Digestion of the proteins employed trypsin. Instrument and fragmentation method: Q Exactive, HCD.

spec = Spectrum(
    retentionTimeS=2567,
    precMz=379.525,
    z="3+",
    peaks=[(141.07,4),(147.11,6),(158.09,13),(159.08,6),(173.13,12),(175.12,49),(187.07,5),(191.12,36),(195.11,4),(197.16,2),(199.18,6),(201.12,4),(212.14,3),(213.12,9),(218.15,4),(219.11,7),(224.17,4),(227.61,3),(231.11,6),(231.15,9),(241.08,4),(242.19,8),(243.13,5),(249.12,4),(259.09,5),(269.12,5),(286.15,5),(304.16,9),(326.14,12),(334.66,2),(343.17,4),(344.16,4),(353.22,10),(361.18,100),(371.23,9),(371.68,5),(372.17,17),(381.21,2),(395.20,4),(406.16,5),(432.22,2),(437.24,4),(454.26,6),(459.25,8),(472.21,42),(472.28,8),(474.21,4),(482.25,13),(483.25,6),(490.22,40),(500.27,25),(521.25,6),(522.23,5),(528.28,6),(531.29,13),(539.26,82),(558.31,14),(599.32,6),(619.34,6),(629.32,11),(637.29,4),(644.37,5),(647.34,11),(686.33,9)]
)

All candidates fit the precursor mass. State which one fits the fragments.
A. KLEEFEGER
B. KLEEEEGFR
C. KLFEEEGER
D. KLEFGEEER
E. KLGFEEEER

Choice A (KLEEFEGER). Looking at matched b and y ions, we get 9 for A, 6 for B, 6 for C, 4 for D and 3 for E.

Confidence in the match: 99%
Peak labels: y1-NH3 (158.09); internal EG-CO (159.08); y1 (175.12); internal EG (187.07); b2-H2O (224.17); internal EE-H2O (241.08); b2 (242.19); internal LE (243.13); internal EE (259.09); y2-H2O (286.15); y2 (304.16); y3-H2O (343.17); y3-NH3 (344.16); b3-H2O (353.22); y3 (361.18); b3 (371.23); internal EEF (406.16); y4-H2O (472.21); a4 (472.28); b4-NH3 (483.25); y4 (490.22); b4 (500.27); a5 (619.34); b5-H2O (629.32); y5 (637.29); b5 (647.34)